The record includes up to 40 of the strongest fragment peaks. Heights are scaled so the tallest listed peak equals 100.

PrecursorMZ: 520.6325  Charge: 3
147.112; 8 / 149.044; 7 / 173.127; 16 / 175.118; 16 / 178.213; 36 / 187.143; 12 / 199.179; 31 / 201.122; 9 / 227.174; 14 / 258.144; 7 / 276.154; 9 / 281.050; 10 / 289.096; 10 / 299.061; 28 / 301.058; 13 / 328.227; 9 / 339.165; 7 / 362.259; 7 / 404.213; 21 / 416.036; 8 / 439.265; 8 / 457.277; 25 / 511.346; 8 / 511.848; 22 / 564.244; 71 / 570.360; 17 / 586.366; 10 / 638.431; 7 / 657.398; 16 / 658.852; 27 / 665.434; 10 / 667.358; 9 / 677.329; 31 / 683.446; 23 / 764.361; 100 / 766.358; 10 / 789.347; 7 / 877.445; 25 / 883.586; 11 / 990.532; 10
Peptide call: LIK[GG]TLLSLC[Carbamidomethyl]GAEK
Match confidence: confident, 99%
Backbone bonds with an ion: 9 of 12
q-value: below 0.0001
From protein: Ubiquitin carboxyl-terminal hydrolase 24 (USP24, Q9UPU5)
Position in protein: 1572-1584
Matched peaks: y1 = 147.11, LS-CO internal = 173.13, a2 = 199.18, LS internal = 201.12, b2 = 227.17, y2-H2O = 258.14, y2 = 276.15, C[Carbamidomethyl]GA internal = 289.10, y6++ = 339.17, y4 = 404.21, IK[GG]T-H2O internal = 439.27, IK[GG]T internal = 457.28, y5 = 564.24, b4 = 570.36, y11-NH3++ = 658.85, b5-H2O = 665.43, y11++ = 667.36, y6 = 677.33, b5 = 683.45, y7 = 764.36, y8 = 877.45, y9 = 990.53

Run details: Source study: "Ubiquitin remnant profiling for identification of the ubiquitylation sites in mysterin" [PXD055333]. The sample was prepared from Homo sapiens. The sample was digested using trypsin. Mass spectrometer: Orbitrap Fusion Lumos. Fragmentation method: HCD.